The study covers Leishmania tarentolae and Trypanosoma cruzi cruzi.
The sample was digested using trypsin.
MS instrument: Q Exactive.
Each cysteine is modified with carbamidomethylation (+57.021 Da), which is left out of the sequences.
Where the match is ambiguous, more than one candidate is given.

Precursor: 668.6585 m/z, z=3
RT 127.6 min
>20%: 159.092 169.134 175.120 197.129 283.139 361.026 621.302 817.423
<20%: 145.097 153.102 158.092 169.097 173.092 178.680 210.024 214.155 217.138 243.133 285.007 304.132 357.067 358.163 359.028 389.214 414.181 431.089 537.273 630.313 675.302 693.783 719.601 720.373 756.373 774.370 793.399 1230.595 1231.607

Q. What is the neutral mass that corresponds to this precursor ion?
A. M = (m/z − 1.00728) × 3 = 2002.954 Da.

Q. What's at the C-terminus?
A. R, that is, arginine.

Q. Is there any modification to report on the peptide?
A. No modification to report.

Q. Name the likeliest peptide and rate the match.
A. TAMLEEVPANMPVTMVDR - 99%

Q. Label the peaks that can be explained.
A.
mz,ion
145.097,a_2
158.092,y_1-NH3
169.097,internal PA
169.134,internal VP-CO
173.092,b_2
175.120,y_1
197.129,internal VP
243.133,internal LE
283.139,internal PAN
304.132,b_3
358.163,internal EEV
389.214,y_3
414.181,internal PANM
621.302,y_5
675.302,b_6
720.373,y_6
774.370,b_7
817.423,y_7
1230.595,y_11
1231.607,y_11 M+1

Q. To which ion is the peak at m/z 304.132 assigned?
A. What appears at m/z 304.132 is b_3, namely the first 3 residues (TAM), charge 1+.

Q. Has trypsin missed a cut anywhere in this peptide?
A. No missed sites.

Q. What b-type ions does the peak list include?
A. b2, b3, b6 and b7.